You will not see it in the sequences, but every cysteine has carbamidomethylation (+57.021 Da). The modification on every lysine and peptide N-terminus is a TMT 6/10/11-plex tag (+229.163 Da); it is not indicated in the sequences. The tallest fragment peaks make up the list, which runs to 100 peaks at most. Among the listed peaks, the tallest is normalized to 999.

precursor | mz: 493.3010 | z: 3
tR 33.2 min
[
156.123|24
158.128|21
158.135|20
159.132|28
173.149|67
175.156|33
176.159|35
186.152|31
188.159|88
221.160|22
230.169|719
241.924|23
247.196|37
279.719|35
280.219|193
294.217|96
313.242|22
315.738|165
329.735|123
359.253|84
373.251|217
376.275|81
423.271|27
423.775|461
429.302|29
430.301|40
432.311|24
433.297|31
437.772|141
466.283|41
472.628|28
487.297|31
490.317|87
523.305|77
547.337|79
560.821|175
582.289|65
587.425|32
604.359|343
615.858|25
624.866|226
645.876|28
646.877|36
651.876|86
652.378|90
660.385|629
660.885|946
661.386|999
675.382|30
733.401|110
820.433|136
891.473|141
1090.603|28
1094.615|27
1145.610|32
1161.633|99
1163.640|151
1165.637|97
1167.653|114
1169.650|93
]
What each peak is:
376.275: y1 +K
433.297: y2 +G
490.317: y3 +G
547.337: y4 +G
604.359: y5 +G
733.401: y6 +E
820.433: y7 +S
891.473: y8 +A
587.425: b1 +K
294.217: b1++
329.735: b2++ +A
373.251: b3++ +S
437.772: b4++ +E
466.283: b5++ +G
523.305: b7++ +GG
487.297: parent-H2O+++
230.169: intact tag
Call: KASEGGGGK (99%)
Chemical formula: C55[13C]12H115N14[15N]3O19 | Calculated mass: 1476.8869 Da | Observed mass: 1476.881 Da | Cleavage: one end was not made by the enzyme

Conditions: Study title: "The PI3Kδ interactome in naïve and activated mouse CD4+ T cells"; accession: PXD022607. Sample species: Mus musculus. Sample details: material: CD4+ T cell blasts; extract: streptavidin affinity purification; mixed: p110δ-AviTag vs control pull-down, unstimulated vs TCR-stimulated. Protein cleavage by trypsin. Fragmentation: HCD; instrument: Q Exactive Plus.